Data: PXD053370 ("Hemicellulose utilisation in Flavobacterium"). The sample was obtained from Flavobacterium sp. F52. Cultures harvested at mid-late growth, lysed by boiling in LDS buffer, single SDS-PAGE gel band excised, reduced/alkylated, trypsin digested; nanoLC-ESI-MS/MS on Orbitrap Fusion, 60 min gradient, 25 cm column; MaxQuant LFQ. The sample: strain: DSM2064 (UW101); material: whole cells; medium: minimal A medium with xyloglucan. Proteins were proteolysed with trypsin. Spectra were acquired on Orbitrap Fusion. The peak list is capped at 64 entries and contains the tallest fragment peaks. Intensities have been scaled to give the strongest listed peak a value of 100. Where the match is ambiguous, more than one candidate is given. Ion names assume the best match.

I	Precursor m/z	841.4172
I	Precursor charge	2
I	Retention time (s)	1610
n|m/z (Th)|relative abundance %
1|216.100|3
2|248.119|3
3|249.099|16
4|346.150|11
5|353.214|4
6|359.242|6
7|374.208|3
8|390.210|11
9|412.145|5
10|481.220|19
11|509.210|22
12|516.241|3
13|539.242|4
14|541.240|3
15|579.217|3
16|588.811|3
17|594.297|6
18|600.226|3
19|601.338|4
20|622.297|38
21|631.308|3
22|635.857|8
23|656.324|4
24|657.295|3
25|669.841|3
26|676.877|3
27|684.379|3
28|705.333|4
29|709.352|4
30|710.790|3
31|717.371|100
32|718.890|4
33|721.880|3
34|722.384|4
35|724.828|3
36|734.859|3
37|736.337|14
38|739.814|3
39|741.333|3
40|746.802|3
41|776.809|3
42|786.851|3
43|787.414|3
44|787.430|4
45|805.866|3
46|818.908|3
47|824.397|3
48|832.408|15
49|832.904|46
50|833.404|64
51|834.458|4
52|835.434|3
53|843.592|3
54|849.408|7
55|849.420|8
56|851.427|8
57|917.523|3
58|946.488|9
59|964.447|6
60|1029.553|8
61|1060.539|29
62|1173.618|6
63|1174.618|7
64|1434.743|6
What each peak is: 249.10 b2, 346.15 b3, 374.21 int PYL, 390.21 y3, 481.22 a4, 509.21 b4, 594.30 a5, 622.30 b5, 717.37 y12²⁺, 736.34 b6, 832.41 p-H2O²⁺, 832.90 p-NH3²⁺, 833.40 y7, 849.42 b7, 946.49 y8, 964.45 b8, 1060.54 y9, 1173.62 y10, 1174.62 y10+i
Best candidate: (-17.03)-QHPYLNLDTNINTR (confidence 99%)
Modifications: cyclisation to pyroglutamate on the N-terminus | Precursor mass error: -1.3 ppm | Explained intensity: 72% | Bond coverage: 8 of 13 | Precursor neutral mass: 1680.820 Da